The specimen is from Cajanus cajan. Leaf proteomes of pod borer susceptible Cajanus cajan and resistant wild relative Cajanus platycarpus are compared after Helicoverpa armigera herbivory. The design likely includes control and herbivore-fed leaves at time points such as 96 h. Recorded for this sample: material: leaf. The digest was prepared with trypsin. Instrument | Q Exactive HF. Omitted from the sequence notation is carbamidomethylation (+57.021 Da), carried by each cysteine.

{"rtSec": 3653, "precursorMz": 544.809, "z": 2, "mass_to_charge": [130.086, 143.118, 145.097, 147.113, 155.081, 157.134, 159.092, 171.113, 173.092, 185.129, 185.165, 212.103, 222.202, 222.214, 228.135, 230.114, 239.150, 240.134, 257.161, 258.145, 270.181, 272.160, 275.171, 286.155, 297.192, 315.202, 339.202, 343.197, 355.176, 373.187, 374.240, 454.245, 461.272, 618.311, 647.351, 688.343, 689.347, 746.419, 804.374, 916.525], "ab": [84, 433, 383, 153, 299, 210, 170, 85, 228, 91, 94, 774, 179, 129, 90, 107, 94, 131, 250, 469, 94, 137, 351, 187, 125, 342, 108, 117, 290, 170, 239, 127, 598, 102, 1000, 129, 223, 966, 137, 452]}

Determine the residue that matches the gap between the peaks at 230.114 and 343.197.
The residue mass of leucine or isoleucine (L/I) is 113.084, which matches the gap of 113.083.

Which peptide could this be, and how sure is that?
ATGIVWSVQK, 0.99

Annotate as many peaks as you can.
y1: 147.11
y2: 275.17
y3: 374.24
y4: 461.27
y5: 647.35
y6: 746.42
y8: 916.53
b2: 173.09
b3: 230.11
b4: 343.20
y1-NH3: 130.09
y2-H2O: 257.16
y2-NH3: 258.15
b2-H2O: 155.08
b3-H2O: 212.10
a2: 145.10
a4: 315.20
GI-CO internal: 143.12
GI internal: 171.11
VQ internal: 228.14
GIV internal: 270.18
TGI internal: 272.16
VW internal: 286.16
VWS-H2O internal: 355.18
VWS internal: 373.19
Imm-W: 159.09

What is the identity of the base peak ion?
The peak at m/z 647.351 belongs to y5, i.e. the last 5 residues (WSVQK), charge 1+.